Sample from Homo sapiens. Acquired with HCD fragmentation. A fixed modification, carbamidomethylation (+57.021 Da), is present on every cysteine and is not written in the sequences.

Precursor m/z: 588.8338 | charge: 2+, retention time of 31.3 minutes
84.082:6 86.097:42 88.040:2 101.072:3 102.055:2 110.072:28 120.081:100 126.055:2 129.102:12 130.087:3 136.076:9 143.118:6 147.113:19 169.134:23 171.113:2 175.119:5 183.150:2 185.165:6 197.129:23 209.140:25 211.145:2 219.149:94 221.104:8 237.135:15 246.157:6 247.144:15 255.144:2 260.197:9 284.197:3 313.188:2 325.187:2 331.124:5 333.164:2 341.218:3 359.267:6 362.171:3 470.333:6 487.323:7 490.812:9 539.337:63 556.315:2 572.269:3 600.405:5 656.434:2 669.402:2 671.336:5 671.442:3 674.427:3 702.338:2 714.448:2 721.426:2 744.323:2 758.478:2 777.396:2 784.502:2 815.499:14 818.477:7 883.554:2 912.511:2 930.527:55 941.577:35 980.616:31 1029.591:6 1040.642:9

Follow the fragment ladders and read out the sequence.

The precursor at m/z 588.8338, charge 2+, has a neutral mass of 1175.653 Da.

y series, read from the C-terminus, beginning at water plus a proton (19.018):
y1 147.113: +128.095 = K
y2 260.197: +113.084 = L/I
y3 359.267: +99.070 = V
y4 487.323: +128.056 = Q
y5 600.405: +113.082 = L/I
y6 671.442: +71.037 = A
y7 758.478: +87.036 = S
y8 815.499: +57.021 = G
y9 930.527: +115.028 = D
y10 1029.591: +99.064 = V
From the last y ion to the intact peptide (MH+): 147.07 = F

b ladder from the N-terminus, baseline proton = 1.007:
b2 247.144: +246.137 = a gap consistent with F + V
b3 362.171: +115.027 = D

The matching peptide is FVDGSAIQVLK; 1175.655 Da is its calculated mass. The mass differences alone cannot distinguish L from I.

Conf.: high, 99%
Ion assignments: 120.08 is immonium F; 219.15 is a2; 930.53 is y9; 86.10 is immonium L/I; 147.11 is y1; 247.14 is b2; 815.50 is y8; 129.10 is y1-H2O; 260.20 is y2; 487.32 is y4; 84.08 is immonium K-NH3; 1029.59 is y10; 359.27 is y3; 331.12 is DGSA internal; 600.41 is y5; 362.17 is b3; 341.22 is IQV internal; 671.44 is y6; 130.09 is y1-NH3; 101.07 is immonium Q; 912.51 is y9-H2O; 758.48 is y7; 313.19 is AIQ internal; 88.04 is immonium D